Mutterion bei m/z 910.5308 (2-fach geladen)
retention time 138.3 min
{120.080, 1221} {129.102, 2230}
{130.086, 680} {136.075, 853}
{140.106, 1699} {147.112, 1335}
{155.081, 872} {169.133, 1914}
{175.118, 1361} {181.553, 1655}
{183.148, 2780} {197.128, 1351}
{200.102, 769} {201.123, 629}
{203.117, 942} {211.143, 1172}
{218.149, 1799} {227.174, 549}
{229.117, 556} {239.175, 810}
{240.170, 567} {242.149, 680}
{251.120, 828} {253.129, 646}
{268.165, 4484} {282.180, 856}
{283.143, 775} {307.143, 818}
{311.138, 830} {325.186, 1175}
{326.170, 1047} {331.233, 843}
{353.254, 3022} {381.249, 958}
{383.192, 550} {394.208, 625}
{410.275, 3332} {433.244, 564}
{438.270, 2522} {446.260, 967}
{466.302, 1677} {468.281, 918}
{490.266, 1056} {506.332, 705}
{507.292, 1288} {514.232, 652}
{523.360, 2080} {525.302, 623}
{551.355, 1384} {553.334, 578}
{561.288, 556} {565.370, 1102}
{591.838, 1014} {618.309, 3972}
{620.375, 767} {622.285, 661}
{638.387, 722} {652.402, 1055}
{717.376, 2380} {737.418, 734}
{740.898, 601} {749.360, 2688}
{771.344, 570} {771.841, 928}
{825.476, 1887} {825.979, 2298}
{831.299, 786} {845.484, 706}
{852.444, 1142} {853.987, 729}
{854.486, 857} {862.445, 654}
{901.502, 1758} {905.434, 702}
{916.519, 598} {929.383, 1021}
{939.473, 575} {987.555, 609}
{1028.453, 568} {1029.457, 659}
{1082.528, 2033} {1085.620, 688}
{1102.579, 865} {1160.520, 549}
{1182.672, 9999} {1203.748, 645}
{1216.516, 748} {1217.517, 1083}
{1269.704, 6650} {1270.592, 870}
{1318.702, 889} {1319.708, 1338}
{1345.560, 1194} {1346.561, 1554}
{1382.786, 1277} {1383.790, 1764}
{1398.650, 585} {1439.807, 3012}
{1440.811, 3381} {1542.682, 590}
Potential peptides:
  IGPLGLSPK[+56.0262]K[+56.0262]VGDDIAK	fairly high, 90%
Mods: propionylation on K9 and propionylation on K10
Formula: C83H142N20O25
Calculated mass: 1819.0455 Da
Bond coverage: 16 of 16
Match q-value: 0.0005
Protein match: Large ribosomal subunit protein uL11 (RPL12, P30050)
Organism: Homo sapiens
Observed mass: 1819.047 Da
Residues the ladder does not order: none
Ion assignments: 129.102: y1-H2O; 130.086: y1-NH3; 147.112: y1; 201.123: y2-NH3; 218.149: y2; 240.170: a3; 268.165: b3; 325.186: internal GPLG; 331.233: y3; 353.254: a4; 381.249: b4; 410.275: a5; 438.270: b5; 446.260: y4; 466.302: internal PK[+56.0262]K[+56.0262]; 468.281: internal PLGLS; 523.360: a6; 551.355: b6; 553.334: internal SPK[+56.0262]K[+56.0262]; 561.288: y5; 565.370: internal PK[+56.0262]K[+56.0262]V; 591.838: y10++; 618.309: y6; 620.375: b7-H2O; 638.387: b7; 717.376: y7; 737.418: internal PK[+56.0262]K[+56.0262]VGD; 825.476: y15++; 825.979: y15++ 13C; 853.987: y16++; 854.486: y16++ 13C; 901.502: y8; 1085.620: y9; 1182.672: y10; 1269.704: y11; 1382.786: y12; 1383.790: y12 13C; 1439.807: y13; 1440.811: y13 13C

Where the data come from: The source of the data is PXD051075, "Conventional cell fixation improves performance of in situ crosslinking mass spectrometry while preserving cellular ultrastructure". Species in the dataset: Escherichia coli and Homo sapiens. Sample details: strain: A549; material: cells; treatment: 4% formaldehyde fixation; dose: 1 mM labeling reagent; time: 30 min labeling; medium: Ham's F-12K with 10% FBS. Proteins were digested with trypsin. Instrument and fragmentation method: Orbitrap Eclipse, HCD.